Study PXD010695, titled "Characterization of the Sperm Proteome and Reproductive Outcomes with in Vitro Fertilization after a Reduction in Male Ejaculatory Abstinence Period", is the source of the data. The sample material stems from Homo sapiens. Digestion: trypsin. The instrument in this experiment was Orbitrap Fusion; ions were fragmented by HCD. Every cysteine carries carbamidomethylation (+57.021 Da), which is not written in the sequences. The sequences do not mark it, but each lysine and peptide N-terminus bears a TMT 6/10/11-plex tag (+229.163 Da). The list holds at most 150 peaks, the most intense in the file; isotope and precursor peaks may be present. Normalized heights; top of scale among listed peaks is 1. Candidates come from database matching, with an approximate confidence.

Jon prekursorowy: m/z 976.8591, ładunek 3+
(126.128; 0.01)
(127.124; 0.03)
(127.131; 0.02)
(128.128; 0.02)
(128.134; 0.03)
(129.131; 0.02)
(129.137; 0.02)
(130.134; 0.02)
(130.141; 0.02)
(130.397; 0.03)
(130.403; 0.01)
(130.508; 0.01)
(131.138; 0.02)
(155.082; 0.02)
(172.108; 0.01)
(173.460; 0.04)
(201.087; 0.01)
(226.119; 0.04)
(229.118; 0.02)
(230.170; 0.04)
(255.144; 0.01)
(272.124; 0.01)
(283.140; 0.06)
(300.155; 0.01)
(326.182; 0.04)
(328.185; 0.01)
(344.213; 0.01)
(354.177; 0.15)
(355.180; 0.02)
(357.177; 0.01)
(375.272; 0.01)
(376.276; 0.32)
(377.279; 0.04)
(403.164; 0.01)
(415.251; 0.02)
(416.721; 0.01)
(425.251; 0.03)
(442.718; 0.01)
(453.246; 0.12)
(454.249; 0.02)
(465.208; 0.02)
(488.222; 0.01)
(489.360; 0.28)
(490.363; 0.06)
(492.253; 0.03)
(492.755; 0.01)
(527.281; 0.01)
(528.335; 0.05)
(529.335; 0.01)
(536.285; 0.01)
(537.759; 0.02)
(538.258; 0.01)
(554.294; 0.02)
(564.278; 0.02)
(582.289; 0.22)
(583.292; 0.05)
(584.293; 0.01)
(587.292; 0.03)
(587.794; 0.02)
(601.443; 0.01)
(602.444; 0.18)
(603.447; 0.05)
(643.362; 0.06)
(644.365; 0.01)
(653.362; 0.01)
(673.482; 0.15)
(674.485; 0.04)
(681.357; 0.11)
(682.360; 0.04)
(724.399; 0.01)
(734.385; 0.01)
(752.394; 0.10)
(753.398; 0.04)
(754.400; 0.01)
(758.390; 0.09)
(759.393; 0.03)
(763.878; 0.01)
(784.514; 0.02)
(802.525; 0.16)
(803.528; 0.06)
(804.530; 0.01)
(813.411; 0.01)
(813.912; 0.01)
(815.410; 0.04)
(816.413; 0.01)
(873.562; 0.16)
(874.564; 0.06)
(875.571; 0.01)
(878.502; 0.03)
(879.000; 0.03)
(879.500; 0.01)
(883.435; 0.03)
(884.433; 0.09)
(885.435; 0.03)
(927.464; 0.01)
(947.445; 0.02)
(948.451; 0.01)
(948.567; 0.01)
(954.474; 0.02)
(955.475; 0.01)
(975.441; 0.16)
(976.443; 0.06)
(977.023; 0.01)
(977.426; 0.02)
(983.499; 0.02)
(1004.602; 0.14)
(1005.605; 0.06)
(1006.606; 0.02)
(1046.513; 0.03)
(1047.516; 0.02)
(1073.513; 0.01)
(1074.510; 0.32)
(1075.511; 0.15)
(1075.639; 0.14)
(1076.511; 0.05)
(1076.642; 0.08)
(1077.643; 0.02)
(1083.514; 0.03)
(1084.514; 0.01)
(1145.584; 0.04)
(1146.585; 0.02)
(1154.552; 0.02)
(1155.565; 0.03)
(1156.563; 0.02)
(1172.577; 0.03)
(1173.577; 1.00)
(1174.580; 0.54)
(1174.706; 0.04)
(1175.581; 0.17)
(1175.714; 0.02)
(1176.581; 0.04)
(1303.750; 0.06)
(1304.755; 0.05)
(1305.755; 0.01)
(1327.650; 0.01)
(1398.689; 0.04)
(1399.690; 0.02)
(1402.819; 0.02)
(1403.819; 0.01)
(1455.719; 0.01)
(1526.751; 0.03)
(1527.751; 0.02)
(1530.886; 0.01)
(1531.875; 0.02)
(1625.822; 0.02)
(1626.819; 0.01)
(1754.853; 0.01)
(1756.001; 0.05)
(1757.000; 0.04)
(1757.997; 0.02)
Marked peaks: 376.276 y1 +K, 489.360 y2 +I, 602.444 y3 +L, 673.482 y4 +A, 802.525 y5 +E, 873.562 y6 +A, 1004.602 y7 +M, 1075.639 y8 +A, 1174.706 y9 +V, 1303.750 y10 +E, 1402.819 y11 +V, 1530.886 y13 +GA, 1756.001 y16 +PGA, 878.502 y16^2, 344.213 b1 +N, 415.251 b2 +A, 528.335 b3 +I, 643.362 b4 +D, 758.390 b5 +D, 815.410 b6 +G, 1074.510 b8 +CV, 1173.577 b9 +V, 1327.650 b11 +PG, 1398.689 b12 +A, 1455.719 b13 +G, 1526.751 b14 +A, 1625.822 b15 +V, 1754.853 b16 +E, 784.514 y5-H2O, 1155.565 b9-H2O, 1046.513 a8, 1145.584 a9, 155.082 int. PG, 201.087 int. AE, 226.119 int. PGA, 229.118 int. ID, 272.124 int. AEA, 283.140 int. PGAG, 300.155 int. AID, 328.185 int. VEV, 354.177 int. PGAGA, 357.177 int. GAVE, 403.164 int. AMAE, 453.246 int. PGAGAV, 230.170 intact tag, 126.128 reporter ion, 127.124 reporter ion, 127.131 reporter ion, 128.128 reporter ion, 128.134 reporter ion, 129.131 reporter ion, 129.137 reporter ion, 130.134 reporter ion, 130.141 reporter ion, 131.138 reporter ion, 355.180 int. PGAGA M+1, 377.279 y1 M+1, 454.249 int. PGAGAV M+1, 490.363 y2 M+1, 529.335 b3 M+1, 603.447 y3 M+1, 644.365 b4 M+1, 674.485 y4 M+1, 759.393 b5 M+1, 803.528 y5 M+1, 804.530 y5 M+2, 816.413 b6 M+1, 874.564 y6 M+1, 875.571 y6 M+2, 879.000 y16^2 M+1, 879.500 y16^2 M+2, 1005.605 y7 M+1, 1006.606 y7 M+2, 1047.516 a8 M+1, 1075.511 b8 M+1, 1076.511 b8 M+2, 1076.642 y8 M+1, 1077.643 y8 M+2, 1146.585 a9 M+1, 1156.563 b9-H2O M+1, 1174.580 b9 M+1, 1175.581 b9 M+2, 1175.714 y9 M+1, 1176.581 b9 M+3, 1304.755 y10 M+1, 1305.755 y10 M+2, 1399.690 b12 M+1, 1403.819 y11 M+1, 1527.751 b14 M+1, 1626.819 b15 M+1, 1757.000 y16 M+1, 1757.997 y16 M+2
Best match: NAIDDGCVVPGAGAVEVAMAEALIK, probability 99%
Precursor error: +1.8 ppm; Explained intensity: 78%; Cleavages seen: 22 of 24; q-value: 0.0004; Source protein: T-complex protein 1 subunit zeta (CCT6A, P40227); Precursor neutral mass: 2927.555 Da; Stretches of unproven order: C7-V8, P10-G11